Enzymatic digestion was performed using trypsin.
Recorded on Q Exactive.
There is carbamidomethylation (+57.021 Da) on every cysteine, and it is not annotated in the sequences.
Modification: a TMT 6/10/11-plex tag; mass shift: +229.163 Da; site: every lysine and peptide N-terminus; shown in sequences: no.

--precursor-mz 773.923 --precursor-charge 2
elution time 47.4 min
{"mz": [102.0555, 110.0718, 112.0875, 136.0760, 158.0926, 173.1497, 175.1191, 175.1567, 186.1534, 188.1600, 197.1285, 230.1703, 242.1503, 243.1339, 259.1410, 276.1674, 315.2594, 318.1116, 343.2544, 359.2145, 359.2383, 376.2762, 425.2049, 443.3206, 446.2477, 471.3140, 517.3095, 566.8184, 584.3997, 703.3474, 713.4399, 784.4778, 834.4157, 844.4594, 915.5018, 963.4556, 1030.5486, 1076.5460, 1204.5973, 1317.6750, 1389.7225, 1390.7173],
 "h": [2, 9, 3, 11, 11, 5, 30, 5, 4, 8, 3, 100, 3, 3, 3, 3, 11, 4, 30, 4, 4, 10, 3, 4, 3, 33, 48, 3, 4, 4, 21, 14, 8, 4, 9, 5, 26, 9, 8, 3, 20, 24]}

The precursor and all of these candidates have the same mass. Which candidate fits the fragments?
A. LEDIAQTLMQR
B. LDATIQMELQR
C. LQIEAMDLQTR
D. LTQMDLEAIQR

C, which is LQIEAMDLQTR.

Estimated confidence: 0.99
Peak identities: E immonium = 102.0555, R-17 immonium = 112.0875, y1-17 = 158.0926, y1 = 175.1191, whole tag = 230.1703, int. QI = 242.1503, int. IE = 243.1339, y2-17 = 259.1410, y2 = 276.1674, a1 = 315.2594, int. AMD = 318.1116, b1 = 343.2544, a2 = 443.3206, b2 = 471.3140, y4 = 517.3095, b3 = 584.3997, b4 = 713.4399, b5 = 784.4778, y7 = 834.4157, y8 = 963.4556, b7 = 1030.5486, y9 = 1076.5460, y10 = 1204.5973